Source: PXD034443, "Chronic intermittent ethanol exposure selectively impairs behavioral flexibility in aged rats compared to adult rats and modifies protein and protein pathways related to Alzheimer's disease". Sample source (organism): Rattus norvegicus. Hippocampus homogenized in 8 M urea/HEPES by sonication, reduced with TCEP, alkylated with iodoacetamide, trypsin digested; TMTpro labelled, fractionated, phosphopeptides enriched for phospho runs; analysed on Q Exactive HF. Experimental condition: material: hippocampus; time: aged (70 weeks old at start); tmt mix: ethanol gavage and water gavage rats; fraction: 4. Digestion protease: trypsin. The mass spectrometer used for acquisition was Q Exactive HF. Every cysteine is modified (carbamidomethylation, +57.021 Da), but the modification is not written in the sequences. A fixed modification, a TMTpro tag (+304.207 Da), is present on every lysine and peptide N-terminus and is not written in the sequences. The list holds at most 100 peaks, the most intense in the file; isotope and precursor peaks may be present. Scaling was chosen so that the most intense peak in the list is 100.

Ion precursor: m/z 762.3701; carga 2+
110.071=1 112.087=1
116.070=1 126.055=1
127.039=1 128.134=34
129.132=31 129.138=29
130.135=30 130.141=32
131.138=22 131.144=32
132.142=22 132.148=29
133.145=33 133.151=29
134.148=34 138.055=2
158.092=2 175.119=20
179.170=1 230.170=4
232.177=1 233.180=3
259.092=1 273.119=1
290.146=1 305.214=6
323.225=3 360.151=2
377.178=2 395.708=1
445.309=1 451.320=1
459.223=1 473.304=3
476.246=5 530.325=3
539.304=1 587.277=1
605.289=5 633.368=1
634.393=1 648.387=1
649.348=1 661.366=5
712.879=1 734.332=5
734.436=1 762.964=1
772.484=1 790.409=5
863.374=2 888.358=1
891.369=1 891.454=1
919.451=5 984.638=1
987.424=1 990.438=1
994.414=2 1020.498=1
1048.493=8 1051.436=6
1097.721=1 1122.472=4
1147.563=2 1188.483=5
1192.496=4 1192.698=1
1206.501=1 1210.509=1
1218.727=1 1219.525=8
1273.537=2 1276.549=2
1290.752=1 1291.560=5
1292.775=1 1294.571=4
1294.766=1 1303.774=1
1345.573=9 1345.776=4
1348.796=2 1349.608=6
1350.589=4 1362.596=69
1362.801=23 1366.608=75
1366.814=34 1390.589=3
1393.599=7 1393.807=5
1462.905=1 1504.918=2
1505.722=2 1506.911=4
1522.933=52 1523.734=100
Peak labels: y1 (175.119), y2 (290.146), y3 (377.178), y4 (476.246), y5 (605.289), y6 (734.332), y7 (863.374), y8 (994.414), y9 (1051.436), y10 (1122.472), b2 (473.304), b3 (530.325), b4 (661.366), b5 (790.409), b6 (919.451), b7 (1048.493), b8 (1147.563), y1-NH3 (158.092), y2-NH3 (273.119), y3-NH3 (360.151), y4-NH3 (459.223), y5-H2O (587.277), a2 (445.309), a4 (633.368), a6 (891.454), a7 (1020.498), precursor (1523.734), imm R-NH3 (112.087), whole tag (305.214), tag reporter (128.134), tag reporter (129.132), tag reporter (129.138), tag reporter (130.135), tag reporter (130.141), tag reporter (131.138), tag reporter (131.144), tag reporter (132.142), tag reporter (132.148), tag reporter (133.145), tag reporter (133.151), tag reporter (134.148)
Ranked matches: {"PAGMEEEVSDR": 0.99}
Calculated mass: 1522.7258 Da | Intensity explained: 60% | Bond coverage: 10 of 10 | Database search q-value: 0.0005 | From protein: Brefeldin A-inhibited guanine nucleotide-exchange protein 2 (Arfgef2, Q7TSU1) | Position in protein: 1498-1508 | Protein's organism: Rattus norvegicus | Order not fixed by the main ion series: none